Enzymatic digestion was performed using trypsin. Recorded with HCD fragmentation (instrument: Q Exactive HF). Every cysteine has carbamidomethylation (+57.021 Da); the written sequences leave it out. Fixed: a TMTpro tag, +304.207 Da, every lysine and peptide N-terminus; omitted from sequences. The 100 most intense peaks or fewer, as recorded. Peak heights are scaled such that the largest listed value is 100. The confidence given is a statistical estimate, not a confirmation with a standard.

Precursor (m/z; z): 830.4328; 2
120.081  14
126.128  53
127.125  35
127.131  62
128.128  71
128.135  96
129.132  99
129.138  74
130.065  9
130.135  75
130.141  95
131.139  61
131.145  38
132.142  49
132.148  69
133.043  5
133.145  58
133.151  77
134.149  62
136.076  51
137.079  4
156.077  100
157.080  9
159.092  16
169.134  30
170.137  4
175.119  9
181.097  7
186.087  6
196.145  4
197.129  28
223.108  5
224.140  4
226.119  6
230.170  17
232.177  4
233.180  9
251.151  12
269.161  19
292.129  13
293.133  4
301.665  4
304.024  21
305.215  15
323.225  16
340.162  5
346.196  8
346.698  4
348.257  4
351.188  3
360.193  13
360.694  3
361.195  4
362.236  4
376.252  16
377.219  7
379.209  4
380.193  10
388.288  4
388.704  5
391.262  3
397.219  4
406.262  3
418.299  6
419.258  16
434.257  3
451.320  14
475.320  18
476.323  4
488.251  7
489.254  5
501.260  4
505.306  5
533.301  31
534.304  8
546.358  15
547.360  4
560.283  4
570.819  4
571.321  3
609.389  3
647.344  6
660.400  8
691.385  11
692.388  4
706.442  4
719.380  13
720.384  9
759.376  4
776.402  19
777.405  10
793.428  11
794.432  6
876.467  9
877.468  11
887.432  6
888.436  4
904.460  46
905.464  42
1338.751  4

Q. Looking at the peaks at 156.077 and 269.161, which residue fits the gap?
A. With a residue mass of 113.084, leucine or isoleucine (L/I) matches the gap of 113.084.

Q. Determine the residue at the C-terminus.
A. The residue is histidine (H).

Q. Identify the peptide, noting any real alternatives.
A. NNWGQPVYQLH
Assignment confidence: 0.99

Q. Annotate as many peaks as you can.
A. y1 = 156.077; y2 = 269.161; y3 = 397.219; y4 = 560.283; b1 = 419.258; b2 = 533.301; b3 = 719.380; b4 = 776.402; b5 = 904.460; y2-H2O = 251.151; y3-H2O = 379.209; y3-NH3 = 380.193; b4-NH3 = 759.376; b5-NH3 = 887.432; a1 = 391.262; a2 = 505.306; a3 = 691.385; a5 = 876.467; internal-PV-CO = 169.134; internal-GQ = 186.087; internal-PV = 197.129; internal-QP = 226.119; internal-YQ = 292.129; internal-PVY = 360.193; internal-QPVY = 488.251; Y immonium = 136.076; W immonium = 159.092; tag ion = 305.215; reporter = 126.128; reporter = 127.125; reporter = 127.131; reporter = 128.128; reporter = 128.135; reporter = 129.132; reporter = 129.138; reporter = 130.135; reporter = 130.141; reporter = 131.139; reporter = 131.145; reporter = 132.142; reporter = 132.148; reporter = 133.145; reporter = 133.151; reporter = 134.149; Y immonium M+1 = 137.079; y1 M+1 = 157.080; internal-PV-CO M+1 = 170.137; internal-YQ M+1 = 293.133; internal-PVY M+1 = 361.195; internal-QPVY M+1 = 489.254; b2 M+1 = 534.304; a3 M+1 = 692.388; b3 M+1 = 720.384; b4 M+1 = 777.405; b5-NH3 M+1 = 888.436; b5 M+1 = 905.464

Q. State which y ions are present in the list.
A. y1, y2, y3 and y4.

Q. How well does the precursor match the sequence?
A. Compared with the calculated m/z (830.4318), the error amounts to +1.2 ppm.

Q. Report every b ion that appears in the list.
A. b1, b2, b3, b4 and b5.